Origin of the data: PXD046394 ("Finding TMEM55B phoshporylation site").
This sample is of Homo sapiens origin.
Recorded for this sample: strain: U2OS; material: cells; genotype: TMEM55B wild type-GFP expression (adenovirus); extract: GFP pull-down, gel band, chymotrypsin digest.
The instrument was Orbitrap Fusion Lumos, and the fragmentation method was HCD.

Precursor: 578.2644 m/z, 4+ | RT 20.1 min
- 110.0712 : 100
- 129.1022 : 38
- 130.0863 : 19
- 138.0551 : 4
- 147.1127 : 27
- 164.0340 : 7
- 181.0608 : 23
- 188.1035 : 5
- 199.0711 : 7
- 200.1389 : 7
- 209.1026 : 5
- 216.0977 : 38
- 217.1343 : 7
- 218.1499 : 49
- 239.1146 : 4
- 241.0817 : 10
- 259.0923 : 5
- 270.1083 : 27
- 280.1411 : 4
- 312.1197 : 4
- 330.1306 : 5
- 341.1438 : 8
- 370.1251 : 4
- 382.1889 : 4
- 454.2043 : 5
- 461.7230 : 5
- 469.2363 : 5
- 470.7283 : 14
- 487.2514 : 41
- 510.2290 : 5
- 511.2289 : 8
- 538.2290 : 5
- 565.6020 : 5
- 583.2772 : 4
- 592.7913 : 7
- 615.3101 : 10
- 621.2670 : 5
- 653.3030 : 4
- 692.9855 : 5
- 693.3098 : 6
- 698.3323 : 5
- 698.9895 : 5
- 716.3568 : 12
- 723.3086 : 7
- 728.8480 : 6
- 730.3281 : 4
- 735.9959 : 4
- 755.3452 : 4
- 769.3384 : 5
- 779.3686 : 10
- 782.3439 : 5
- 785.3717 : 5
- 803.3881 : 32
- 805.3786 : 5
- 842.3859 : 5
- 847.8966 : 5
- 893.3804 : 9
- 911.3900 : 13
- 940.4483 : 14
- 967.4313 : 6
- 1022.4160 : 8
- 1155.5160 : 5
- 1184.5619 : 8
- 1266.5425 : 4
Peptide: SQEEAAHTSGQPFHSTGAPGDAK
Confidence: confident
Elemental formula: C96H144N30O37 | Monoisotopic mass: 2309.0309 Da | Share of listed intensity explained: 76% | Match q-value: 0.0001 | Taxon: Homo sapiens | Order not fixed by the main ion series: S1-Q2, E3-A6, S9-Q11, P12-F13, G17-A18, P19-D21
Ion assignments: 147.1127 y1; 218.1499 y2; 487.2514 y5; 615.3101 y7; 716.3568 y8; 803.3881 y9; 940.4483 y10; 470.7283 y10++; 1184.5619 y12; 592.7913 y12++; 728.8480 y15++; 779.3686 y16++; 847.8966 y17++; 565.6020 y17+++; 698.9895 y21+++; 216.0977 b2; 129.1022 y1-H2O; 130.0863 y1-NH3; 200.1389 y2-H2O; 469.2363 y5-H2O; 785.3717 y9-H2O; 461.7230 y10-H2O++; 199.0711 b2-NH3; 188.1035 a2; 1155.5160 precursor++; 209.1026 int. AH; 239.1146 int. HT; 241.0817 int. EE-H2O; 259.0923 int. EE; 270.1083 int. PGD; 280.1411 int. AAH; 312.1197 int. EEA-H2O; 330.1306 int. EEA; 341.1438 int. APGD; 382.1889 int. PFH; 110.0712 imm. H